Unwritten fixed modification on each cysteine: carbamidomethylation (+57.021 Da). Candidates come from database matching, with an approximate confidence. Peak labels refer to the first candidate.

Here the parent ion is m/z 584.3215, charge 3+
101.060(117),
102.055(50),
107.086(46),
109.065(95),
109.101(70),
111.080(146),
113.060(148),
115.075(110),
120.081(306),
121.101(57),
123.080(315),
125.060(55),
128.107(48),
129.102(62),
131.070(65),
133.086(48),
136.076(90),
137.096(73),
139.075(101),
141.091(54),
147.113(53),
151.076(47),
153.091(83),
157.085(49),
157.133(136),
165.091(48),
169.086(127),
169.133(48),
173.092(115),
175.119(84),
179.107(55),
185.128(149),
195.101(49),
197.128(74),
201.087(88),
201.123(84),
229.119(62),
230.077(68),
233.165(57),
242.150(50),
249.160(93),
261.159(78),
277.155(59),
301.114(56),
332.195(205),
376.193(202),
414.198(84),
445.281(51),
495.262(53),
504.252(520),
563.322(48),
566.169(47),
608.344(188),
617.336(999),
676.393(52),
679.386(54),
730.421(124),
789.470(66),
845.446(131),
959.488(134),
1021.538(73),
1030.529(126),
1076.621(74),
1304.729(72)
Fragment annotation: y1 +R 175.12 | y3 +NS 376.19 | y4 +Q 504.25 | y5 +L 617.34 | y6 +I 730.42 | y7 +D 845.45 | y8 +N 959.49 | y9 +A 1030.53 | b2 +LA 185.13 | b3 +F 332.20 | b4 +L 445.28 | b5 +Y 608.34 | b9 1021.54 | a2 157.13 | internal-DI-CO 201.12 | internal-DI 229.12 | internal-ND 230.08 | internal-FL-CO 233.17 | internal-LQ 242.15 | internal-LY-CO 249.16 | internal-FL 261.16 | internal-LY 277.16 | internal-AND 301.11 | internal-LAND 414.20 | internal-AFLY 495.26 | F immonium 120.08 | Y immonium 136.08
Peptide: LAFLYLANDILQNSR
Confidence in the match: 99%
Modified residues: none
Precursor error: +0.7 ppm
Explained intensity: 59%
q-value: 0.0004
Neutral mass: 1749.943 Da
Stretches of unproven order: L1-A2, N13-S14

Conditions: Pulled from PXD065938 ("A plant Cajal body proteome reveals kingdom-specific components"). Source species: Nicotiana benthamiana. Recorded for this sample: material: leaf nuclear fractions and isolated Cajal bodies; extract: fluorescence-activated sorted nuclei and particles, crosslink reversed; method: label-free, Orbitrap Exploris 480, top20 HCD; pooled peak list. Digestion protease: trypsin. Fragments with a clear isotope pattern were recalculated as singly charged ions.